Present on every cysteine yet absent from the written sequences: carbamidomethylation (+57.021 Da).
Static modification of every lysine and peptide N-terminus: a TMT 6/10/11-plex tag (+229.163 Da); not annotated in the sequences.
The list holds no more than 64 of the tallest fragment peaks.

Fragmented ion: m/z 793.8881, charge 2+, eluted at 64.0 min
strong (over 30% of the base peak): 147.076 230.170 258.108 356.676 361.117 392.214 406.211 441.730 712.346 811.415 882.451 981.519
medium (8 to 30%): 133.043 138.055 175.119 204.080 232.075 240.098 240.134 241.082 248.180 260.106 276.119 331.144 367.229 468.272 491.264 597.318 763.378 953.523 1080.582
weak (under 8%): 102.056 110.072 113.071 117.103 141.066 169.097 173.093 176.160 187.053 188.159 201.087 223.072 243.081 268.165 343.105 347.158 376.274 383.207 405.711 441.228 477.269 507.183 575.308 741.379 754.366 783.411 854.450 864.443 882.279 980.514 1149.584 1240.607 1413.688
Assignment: HTEDVAVVCAEQ [0.99]
Mods: only the fixed ones; Chemical formula: C63[13C]4H108N17[15N]O24S; Monoisotopic mass: 1585.7609 Da; Bond coverage: 11 of 11; Protein: Apoptosis inhibitor of macrophage (CD5L, W8VYQ1); Organism: Canis lupus; Measured neutral mass: 1585.762 Da; Stretches of unproven order: none
Peak annotations:
147.076	y1
276.119	y2
347.158	y3
507.183	y4
367.229	b1
468.272	b2
597.318	b3
712.346	b4
811.415	b5
882.451	b6
441.730	b6^2+
981.519	b7
491.264	b7^2+
1080.582	b8
258.108	y2-H2O
864.443	b6-H2O
854.450	a6
953.523	a7
173.093	internal-AE-CO
201.087	internal-AE
204.080	internal-CA-CO
232.075	internal-CA
260.106	internal-VC
331.144	internal-VCA
343.105	internal-CAE-H2O
361.117	internal-CAE
102.056	E immonium
110.072	H immonium
133.043	C(cam) immonium
230.170	intact tag

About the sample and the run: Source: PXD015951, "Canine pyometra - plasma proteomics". The sample analysed here came from Canis lupus familiaris. Sample conditions: material: blood plasma. Digested with trypsin. Instrument | Q Exactive Plus.